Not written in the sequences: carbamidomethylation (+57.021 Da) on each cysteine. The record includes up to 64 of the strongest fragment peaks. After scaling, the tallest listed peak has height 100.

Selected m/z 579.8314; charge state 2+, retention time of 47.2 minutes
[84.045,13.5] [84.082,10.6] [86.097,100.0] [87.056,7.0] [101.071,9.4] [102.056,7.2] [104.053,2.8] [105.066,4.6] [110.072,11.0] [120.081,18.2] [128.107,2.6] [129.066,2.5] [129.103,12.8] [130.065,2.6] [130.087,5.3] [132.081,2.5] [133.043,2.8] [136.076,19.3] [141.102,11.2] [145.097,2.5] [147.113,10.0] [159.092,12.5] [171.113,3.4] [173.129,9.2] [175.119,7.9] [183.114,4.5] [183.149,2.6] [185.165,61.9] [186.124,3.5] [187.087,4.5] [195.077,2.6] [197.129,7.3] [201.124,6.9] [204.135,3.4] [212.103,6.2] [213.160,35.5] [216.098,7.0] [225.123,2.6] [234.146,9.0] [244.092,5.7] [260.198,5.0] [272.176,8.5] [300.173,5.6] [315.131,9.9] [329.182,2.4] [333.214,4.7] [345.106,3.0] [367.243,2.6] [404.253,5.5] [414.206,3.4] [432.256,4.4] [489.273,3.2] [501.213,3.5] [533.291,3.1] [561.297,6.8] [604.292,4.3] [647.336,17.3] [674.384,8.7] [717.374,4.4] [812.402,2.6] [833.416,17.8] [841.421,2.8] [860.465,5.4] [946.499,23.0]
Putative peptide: LVLWNEAVSK
Estimated probability: 99%
Elemental formula: C54H87N13O15; Precursor mass error: +3.3 ppm; Backbone bonds with an ion: 8 of 9; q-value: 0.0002; Residues the ladder does not order: L1-V2
Peaks accounted for:
84.045: Imm-E-H2O
84.082: Imm-K-NH3
86.097: Imm-L/I
87.056: Imm-N
102.056: Imm-E
129.103: y1-H2O+
130.087: y1-NH3+
147.113: y1+
159.092: Imm-W
171.113: int. AV
185.165: a2+
213.160: b2+
216.098: int. NE-CO
234.146: y2+
244.092: int. NE
272.176: int. LW-CO
300.173: int. LW
315.131: int. NEA
333.214: y3+
404.253: y4+
501.213: int. WNEA
533.291: y5+
647.336: y6+
833.416: y7+
946.499: y8+

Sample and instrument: The proteins had been digested by trypsin. Fragment ions were generated by HCD.